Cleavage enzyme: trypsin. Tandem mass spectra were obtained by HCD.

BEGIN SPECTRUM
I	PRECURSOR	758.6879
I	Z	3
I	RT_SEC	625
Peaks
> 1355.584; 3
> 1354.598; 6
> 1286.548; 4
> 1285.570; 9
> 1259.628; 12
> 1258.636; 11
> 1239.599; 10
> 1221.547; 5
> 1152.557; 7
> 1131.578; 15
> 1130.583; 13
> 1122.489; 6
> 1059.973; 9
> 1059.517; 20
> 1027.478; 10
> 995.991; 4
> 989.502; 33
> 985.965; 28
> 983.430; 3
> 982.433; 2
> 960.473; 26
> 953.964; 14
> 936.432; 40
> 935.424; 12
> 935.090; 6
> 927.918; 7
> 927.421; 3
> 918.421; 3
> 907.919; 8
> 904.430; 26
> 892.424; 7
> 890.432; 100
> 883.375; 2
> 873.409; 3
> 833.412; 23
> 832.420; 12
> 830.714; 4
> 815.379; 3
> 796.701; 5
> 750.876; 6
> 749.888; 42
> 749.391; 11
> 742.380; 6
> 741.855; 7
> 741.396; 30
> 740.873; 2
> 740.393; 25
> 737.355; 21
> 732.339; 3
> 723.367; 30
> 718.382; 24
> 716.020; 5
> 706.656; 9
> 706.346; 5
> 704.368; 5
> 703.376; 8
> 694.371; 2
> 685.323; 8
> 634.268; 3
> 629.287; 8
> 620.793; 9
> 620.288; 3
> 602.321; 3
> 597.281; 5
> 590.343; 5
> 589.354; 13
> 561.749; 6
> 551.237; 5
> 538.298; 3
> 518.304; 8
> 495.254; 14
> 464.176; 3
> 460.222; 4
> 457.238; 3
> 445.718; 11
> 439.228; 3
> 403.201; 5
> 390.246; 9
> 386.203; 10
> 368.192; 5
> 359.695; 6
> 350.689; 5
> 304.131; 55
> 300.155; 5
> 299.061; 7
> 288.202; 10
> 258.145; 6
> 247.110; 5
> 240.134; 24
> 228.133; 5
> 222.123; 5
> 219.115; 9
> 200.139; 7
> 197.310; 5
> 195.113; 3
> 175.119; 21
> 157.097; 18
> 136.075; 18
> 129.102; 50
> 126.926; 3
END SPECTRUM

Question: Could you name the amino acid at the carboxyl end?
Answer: Arginine, written R.

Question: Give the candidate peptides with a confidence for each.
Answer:
1. GVM[+15.9949]VGM[+15.9949]GQKDSYVGDEAQSKR, 99%

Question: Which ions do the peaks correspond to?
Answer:
y8 890.432
b3 304.131
a2 129.102
y17²⁺ 936.432
y9 989.502
y18²⁺ 985.965
y17-CH4SO²⁺ 904.430
b3-CH4SO 240.134
y6 718.382
y7 833.412
y1 175.119
precursor-CH4SO³⁺ 737.355
imm Y 136.075
b2 157.097
y18-CH4SO²⁺ 953.964
y9²⁺ 495.254
y8²⁺ 445.718
y11 1239.599
int(VM[+15.9949]-CO) 219.115
y19³⁺ 706.656
y3 390.246
y16²⁺ 907.919
y4 518.304
y13²⁺ 741.855
y17-NH3²⁺ 927.918
y10 1152.557
y6²⁺ 359.695
b11²⁺ 561.749
b11 1122.489
b4 403.201
int(VM[+15.9949]) 247.110
y6-H2O²⁺ 350.689
b5 460.222
y8-NH3 873.409
y17-H2O²⁺ 927.421
b12-H2O²⁺ 634.268